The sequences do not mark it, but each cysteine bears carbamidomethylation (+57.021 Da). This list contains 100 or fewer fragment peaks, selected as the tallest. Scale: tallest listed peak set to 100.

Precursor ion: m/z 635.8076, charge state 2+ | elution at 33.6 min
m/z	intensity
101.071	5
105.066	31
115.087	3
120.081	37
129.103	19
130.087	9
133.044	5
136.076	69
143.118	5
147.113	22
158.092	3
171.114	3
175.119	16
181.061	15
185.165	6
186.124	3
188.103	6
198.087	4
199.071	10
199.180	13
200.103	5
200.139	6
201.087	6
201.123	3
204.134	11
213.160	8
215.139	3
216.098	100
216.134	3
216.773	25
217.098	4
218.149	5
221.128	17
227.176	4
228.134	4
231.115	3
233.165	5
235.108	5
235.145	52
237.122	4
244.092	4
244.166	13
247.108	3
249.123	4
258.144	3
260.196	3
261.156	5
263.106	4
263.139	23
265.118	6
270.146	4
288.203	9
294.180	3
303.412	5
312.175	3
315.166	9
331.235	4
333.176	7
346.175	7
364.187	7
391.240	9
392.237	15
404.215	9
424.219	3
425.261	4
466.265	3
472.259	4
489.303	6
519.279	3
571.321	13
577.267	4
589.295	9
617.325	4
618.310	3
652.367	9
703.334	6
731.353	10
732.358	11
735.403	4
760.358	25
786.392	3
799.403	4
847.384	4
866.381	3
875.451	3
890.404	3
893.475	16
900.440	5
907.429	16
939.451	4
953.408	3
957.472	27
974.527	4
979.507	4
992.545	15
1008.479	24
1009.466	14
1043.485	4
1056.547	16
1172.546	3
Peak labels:
147.11,y1 +K
204.13,y2 +G
333.18,y3 +E
404.22,y4 +A
589.30,y6 +GQ
703.33,y7 +N
760.36,y8 +G
907.43,y9 +F
1008.48,y10 +T
263.14,b2 +VY
364.19,b3 +T
129.10,y1-18
130.09,y1-17
186.12,y2-18
315.17,y3-18
890.40,y9-17
577.27,y11-18(2+)
346.18,b3-18
235.15,a2
101.07,imm Q
120.08,imm F
136.08,imm Y
Proposed peptide: VYTFGNGQAEGK
Reliability: confident
Could also be: nothing close
Modified residues: none
Molecular formula: C56H83N15O19
Explained intensity: 37%
Bond coverage: 9 of 11
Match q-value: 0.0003
Residues whose order the peaks leave open: V1-Y2, G7-Q8

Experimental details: Digested with trypsin. Fragmentation = HCD.